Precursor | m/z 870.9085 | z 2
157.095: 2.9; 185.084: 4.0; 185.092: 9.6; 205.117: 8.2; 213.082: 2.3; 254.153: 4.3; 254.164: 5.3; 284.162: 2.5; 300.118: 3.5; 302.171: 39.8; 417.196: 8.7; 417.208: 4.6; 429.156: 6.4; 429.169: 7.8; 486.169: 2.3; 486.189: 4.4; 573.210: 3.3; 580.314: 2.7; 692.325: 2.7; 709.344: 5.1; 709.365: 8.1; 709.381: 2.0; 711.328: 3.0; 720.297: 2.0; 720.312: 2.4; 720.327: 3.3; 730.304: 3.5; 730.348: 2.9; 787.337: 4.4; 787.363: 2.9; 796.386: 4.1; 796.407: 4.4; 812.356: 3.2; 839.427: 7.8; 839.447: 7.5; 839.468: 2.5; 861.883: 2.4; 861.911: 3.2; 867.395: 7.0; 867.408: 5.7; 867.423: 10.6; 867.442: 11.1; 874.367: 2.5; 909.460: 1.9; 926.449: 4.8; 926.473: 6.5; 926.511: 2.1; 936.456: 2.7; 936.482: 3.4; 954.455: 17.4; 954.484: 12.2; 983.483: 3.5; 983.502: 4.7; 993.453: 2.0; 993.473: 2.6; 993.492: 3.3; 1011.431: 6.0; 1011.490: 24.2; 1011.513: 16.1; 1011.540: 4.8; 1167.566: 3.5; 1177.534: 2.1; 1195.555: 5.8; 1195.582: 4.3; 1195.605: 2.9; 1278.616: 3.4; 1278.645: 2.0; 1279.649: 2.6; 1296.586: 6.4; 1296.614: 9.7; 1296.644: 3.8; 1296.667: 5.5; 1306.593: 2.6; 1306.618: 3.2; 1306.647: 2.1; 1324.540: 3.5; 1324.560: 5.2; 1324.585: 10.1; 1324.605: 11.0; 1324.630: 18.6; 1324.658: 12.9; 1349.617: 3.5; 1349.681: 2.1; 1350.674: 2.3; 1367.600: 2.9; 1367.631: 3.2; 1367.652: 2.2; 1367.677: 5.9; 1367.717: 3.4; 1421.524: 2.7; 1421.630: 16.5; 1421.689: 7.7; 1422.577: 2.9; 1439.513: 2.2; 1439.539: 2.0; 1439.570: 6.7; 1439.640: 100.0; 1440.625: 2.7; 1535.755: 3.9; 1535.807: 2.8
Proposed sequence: RPGPTAESASGPSEDPSV (confidence 99%)
Mods: none
Calculated monoisotopic mass: 1739.7962 Da
Explained intensity: 55%
Bonds covered: 12 of 17
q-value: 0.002
Source protein: Sequestosome-1 (SQSTM1, Q13501)
Species: Homo sapiens
Precursor neutral mass: 1739.802 Da
Stretches of unproven order: R1-P2, G3-A6, P12-S13
Labelled peaks:
m/z 1439.640: b_15
m/z 302.171: y_3
m/z 1011.490: b_11
m/z 954.455: b_10
m/z 1421.630: b_15-H2O
m/z 1324.605: b_14
m/z 867.423: b_9
m/z 1296.614: a_14
m/z 185.092: internal PS
m/z 417.196: y_4
m/z 205.117: y_2
m/z 709.365: b_7
m/z 839.427: a_9
m/z 926.473: a_10
m/z 429.156: internal PSED
m/z 254.164: b_2
m/z 787.337: y_8
m/z 1195.582: b_13
m/z 796.386: b_8
m/z 300.118: internal DPS
m/z 1167.566: a_13
m/z 983.483: a_11
m/z 730.304: y_7
m/z 720.327: b_15++
m/z 861.911: p-H2O++
m/z 812.356: b_17++
m/z 711.328: b_15-H2O++
m/z 157.095: internal PS-CO
m/z 1422.577: b_15-NH3
m/z 1440.625: b_15 iso1
m/z 580.314: b_6
m/z 692.325: b_7-NH3
m/z 936.456: b_10-H2O
m/z 993.473: b_11-H2O
m/z 1306.593: b_14-H2O
m/z 874.367: y_9
m/z 284.162: y_3-H2O
m/z 213.082: internal DP
m/z 1177.534: b_13-H2O

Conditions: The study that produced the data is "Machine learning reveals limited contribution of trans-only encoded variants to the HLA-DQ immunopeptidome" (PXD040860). The origin of the sample is Homo sapiens. Sample conditions: run type: fraction series; strain: IHW09031; material: HLA-homozygous B lymphoblastoid cells; medium: RPMI with 15% fetal bovine serum and sodium pyruvate; extract: HLA-DQ-bound peptides (SPVL3 antibody affinity eluate); fraction: RP-HPLC fraction 16. The peptides were measured without protease digestion. The data come from TripleTOF 5600.